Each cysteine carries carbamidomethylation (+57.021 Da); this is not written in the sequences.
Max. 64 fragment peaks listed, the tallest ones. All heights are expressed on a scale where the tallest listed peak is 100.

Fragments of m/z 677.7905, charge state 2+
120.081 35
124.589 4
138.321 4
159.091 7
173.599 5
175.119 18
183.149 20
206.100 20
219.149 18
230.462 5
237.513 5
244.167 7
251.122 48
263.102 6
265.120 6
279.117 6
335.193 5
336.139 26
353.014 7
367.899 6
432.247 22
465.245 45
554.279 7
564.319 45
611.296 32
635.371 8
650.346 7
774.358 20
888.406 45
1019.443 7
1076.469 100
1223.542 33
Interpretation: MFGMNYGTFMR
Reliability: 0.99
Close rivals: n/a
Modifications: none; Chemical formula: C60H87N15O15S3; Theoretical neutral mass: 1353.5668 Da; Precursor error: -0.3 ppm; Share of listed intensity explained: 60%; Cleavages seen: 8 of 10; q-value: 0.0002; Residues the ladder does not order: T8-M10
Fragment ions: y(9) = 1076.469, a(2) = 251.122, y(7) = 888.406, immonium F = 120.081, y(10) = 1223.542, y(5) = 611.296, b(3) = 336.139, y(6) = 774.358, y(1) = 175.119, y(8) = 1019.443, y(4) = 554.279, b(2) = 279.117

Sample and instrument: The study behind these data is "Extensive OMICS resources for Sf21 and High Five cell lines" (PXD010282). Organisms in this study: Spodoptera frugiperda and Trichoplusia ni. Sample conditions: strain: High Five; material: cells; extract: tryptic peptides, high pH reversed-phase prefractionated; method: MaxQuant Andromeda peak list, HCD FTMS. The peptides come from proteins digested with trypsin. Peaks come from MaxQuant's processed lists, in which most multiply charged fragments are given as 1+.